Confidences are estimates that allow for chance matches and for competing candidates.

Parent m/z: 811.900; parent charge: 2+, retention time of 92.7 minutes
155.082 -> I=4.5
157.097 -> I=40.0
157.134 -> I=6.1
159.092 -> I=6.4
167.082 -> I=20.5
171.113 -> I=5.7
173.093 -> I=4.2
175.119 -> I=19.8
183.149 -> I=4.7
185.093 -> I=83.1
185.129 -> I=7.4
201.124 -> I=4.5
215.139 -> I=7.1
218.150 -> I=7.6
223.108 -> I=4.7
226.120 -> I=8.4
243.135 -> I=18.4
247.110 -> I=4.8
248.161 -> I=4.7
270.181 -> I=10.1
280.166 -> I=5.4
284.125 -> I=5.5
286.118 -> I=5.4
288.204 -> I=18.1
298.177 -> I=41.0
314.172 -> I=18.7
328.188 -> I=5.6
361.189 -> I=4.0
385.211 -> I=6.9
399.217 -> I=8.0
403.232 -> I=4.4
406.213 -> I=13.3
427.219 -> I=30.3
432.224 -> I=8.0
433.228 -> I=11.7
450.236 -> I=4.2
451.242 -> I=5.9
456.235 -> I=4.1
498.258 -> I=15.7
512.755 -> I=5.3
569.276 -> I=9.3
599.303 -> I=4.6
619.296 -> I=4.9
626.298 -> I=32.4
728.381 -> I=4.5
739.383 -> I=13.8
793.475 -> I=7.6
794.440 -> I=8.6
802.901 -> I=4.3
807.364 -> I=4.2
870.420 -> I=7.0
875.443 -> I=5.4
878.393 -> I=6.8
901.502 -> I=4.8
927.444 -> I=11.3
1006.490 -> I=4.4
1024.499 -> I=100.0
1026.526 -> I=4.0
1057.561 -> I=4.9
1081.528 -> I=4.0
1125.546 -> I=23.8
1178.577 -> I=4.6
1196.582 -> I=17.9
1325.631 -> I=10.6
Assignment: (+42.01)-AALEATPGMIGYGMAK
Match probability: 0.85
Could also be: none
Elemental formula: C71H115N17O22S2
Share of listed intensity explained: 75%
Bond coverage: 12 of 15
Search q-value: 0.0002
Neutral mass: 1621.785 Da
Residues whose order the peaks leave open: A1-A2, G13-M14, A15-K16
Ion assignments:
mz,ion
155.082,internal PG
157.097,a2
157.134,internal AL-CO
167.082,b2-H2O
171.113,internal IG
173.093,internal AT
185.093,b2
185.129,internal AL
201.124,y2-NH3
215.139,internal LE-CO
218.150,y2
243.135,internal LE
270.181,a3
280.166,b3-H2O
298.177,b3
314.172,internal ALE
385.211,internal ALEA
406.213,y4
427.219,b4
498.258,b5
512.755,y10 2+
569.276,y5
599.303,b6
619.296,internal PGMIGY
626.298,y6
739.383,y7
802.901,p-H2O 2+
870.420,y8
927.444,y9
1024.499,y10
1125.546,y11
1178.577,y12-H2O
1196.582,y12
1325.631,y13

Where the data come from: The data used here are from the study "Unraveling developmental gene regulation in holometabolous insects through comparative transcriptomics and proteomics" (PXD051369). The sample was prepared from Bombyx mori. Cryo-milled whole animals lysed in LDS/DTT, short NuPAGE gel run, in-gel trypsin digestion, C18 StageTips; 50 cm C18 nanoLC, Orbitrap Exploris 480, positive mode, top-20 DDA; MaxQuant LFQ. Sample conditions: material: whole animal; time: pupa, day 3 post-pupation; stage: pupa. Enzyme: trypsin. Acquired on Orbitrap Exploris 480 with HCD.